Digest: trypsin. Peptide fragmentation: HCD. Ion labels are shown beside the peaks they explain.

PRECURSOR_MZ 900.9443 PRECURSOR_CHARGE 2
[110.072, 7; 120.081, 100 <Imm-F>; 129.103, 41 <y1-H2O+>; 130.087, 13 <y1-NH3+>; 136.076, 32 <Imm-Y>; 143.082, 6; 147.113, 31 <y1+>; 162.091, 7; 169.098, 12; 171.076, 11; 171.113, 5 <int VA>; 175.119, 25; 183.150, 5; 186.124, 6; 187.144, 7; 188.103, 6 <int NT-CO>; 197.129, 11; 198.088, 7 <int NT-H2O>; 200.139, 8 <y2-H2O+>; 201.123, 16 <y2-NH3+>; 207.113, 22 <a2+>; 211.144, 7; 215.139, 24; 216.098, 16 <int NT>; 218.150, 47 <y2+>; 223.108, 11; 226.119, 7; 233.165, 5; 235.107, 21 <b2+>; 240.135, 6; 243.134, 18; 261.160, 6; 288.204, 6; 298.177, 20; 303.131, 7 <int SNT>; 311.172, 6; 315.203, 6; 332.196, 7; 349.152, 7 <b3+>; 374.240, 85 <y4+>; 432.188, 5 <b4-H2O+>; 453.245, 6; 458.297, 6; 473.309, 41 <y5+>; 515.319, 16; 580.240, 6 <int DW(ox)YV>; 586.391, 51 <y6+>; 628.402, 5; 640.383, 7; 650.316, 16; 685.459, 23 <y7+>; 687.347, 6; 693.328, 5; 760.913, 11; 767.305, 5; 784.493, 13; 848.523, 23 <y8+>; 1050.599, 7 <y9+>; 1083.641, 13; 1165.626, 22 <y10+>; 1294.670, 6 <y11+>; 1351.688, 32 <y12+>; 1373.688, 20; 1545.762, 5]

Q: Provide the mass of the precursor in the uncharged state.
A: Neutral mass = 2 × (m/z − 1.00728) = 1799.874 Da.

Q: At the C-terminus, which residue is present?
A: K (lysine).

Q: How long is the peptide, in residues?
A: A total of 16 residues.

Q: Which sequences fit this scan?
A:
1. FSNTGEDW(ox)YVLVGVAK (90%)

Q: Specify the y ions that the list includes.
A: y1, y2, y4, y5, y6, y7, y8, y9, y10, y11 and y12.